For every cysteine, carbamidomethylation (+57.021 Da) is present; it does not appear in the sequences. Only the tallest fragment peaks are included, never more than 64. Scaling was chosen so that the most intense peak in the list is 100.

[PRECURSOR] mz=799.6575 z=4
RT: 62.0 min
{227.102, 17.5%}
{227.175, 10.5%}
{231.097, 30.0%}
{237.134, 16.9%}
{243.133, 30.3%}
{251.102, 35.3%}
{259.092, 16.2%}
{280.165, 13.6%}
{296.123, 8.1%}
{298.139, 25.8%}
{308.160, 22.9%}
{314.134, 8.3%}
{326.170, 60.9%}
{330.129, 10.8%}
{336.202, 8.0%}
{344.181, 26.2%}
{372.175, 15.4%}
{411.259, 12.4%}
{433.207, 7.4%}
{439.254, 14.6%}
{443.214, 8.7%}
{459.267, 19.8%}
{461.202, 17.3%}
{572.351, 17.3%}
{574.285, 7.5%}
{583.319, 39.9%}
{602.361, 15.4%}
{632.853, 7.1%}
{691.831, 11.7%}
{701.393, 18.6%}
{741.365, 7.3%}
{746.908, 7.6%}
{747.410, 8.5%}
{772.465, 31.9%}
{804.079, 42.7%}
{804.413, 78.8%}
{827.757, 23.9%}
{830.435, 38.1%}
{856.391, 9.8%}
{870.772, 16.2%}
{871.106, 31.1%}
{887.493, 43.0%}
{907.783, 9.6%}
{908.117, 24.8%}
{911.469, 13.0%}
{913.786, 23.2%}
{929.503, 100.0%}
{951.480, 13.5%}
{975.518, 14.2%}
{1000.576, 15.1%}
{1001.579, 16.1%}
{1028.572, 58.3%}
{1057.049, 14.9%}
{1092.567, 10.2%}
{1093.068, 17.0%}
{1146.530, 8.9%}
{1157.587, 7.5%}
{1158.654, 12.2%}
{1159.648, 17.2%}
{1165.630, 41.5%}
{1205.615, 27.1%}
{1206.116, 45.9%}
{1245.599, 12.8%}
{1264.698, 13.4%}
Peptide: ETLLEEAPEAYKDVDEVVHVVEELGLNR (0.99)
Chemical formula: C140H223N35O50; Mass error: +0.8 ppm; Cleavages seen: 19 of 27; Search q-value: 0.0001; Residues the ladder does not order: E1-T2, P8-E9, D13-D15, E16-V17, G25-R28
Ions assigned: int PE at 227.102, int LL at 227.175, b2 at 231.097, int VH at 237.134, int LE at 243.133, int EE at 259.092, int EAP at 298.139, b3-H2O at 326.170, int EEA at 330.129, int VVH at 336.202, b3 at 344.181, int LEE at 372.175, b4-H2O at 439.254, int LEEA at 443.214, y4 at 459.267, int PEAY at 461.202, y5 at 572.351, y10++ at 583.319, y11++ at 632.853, y6 at 701.393, y13++ at 746.908, y13++ isotope at 747.410, y21+++ at 804.079, y21+++ isotope at 804.413, y22+++ at 827.757, y7 at 830.435, y23+++ at 870.772, y23+++ isotope at 871.106, y16++ at 911.469, y24+++ at 913.786, y8 at 929.503, y25+++ at 951.480, y17++ at 975.518, y9 at 1028.572, y18++ at 1057.049, y19++ at 1092.567, y19++ isotope at 1093.068, y10 at 1165.630, y21++ at 1205.615, y21++ isotope at 1206.116, y11 at 1264.698

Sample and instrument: Digestion was done with trypsin. Run on Q Exactive, fragmented with HCD.